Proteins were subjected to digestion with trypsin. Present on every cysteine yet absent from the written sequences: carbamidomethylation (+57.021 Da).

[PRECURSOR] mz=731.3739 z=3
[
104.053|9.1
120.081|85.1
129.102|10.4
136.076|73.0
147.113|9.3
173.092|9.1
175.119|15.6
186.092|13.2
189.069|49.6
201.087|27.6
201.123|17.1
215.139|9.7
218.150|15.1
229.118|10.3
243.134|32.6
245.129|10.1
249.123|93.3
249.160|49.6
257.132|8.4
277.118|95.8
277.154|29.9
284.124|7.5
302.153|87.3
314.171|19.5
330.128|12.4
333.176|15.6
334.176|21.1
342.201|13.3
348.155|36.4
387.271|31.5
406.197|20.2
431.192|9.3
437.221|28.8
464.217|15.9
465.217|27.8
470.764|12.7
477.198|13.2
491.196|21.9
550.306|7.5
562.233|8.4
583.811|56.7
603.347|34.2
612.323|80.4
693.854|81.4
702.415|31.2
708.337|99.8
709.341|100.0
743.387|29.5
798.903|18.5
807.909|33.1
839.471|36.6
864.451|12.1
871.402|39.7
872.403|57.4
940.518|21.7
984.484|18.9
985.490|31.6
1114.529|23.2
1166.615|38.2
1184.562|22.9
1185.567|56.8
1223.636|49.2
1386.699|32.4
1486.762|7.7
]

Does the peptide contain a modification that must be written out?
The answer is no.

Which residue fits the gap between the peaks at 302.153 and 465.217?
The gap amounts to 163.064; the matching residue is tyrosine (Y) at residue mass 163.063.

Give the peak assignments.
  175.119 y1
  387.271 y3
  603.347 y5
  702.415 y6
  839.471 y7
  940.518 y8
  470.764 y8^2+
  1166.615 y10
  583.811 y10^2+
  1223.636 y11
  612.323 y11^2+
  1386.699 y12
  693.854 y12^2+
  743.387 y13^2+
  807.909 y14^2+
  864.451 y15^2+
  189.069 b2
  302.153 b3
  465.217 b4
  798.903 y14-H2O^2+
  437.221 a4
  201.123 int(VT)
  215.139 int(IE-CO)
  229.118 int(EV)
  243.134 int(IE)
  249.160 int(LY-CO)
  277.154 int(LY)
  284.124 int(GPE)
  334.176 int(GLY)
  342.201 int(IEV)
  406.197 int(YIE)
  104.053 imm M
  136.076 imm Y

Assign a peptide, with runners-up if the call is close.
MGLYIEVYGPETHVTDIVR (99%)
Probably mixed in: FEAELYPFMDAK (2+, m/z 730.84): y1 147.113, y2 218.150, b2 277.118, y3 333.176, b3 348.155, y4 464.217, b4 477.198, y6 708.337, y7 871.402, y8 984.484, y10 1184.562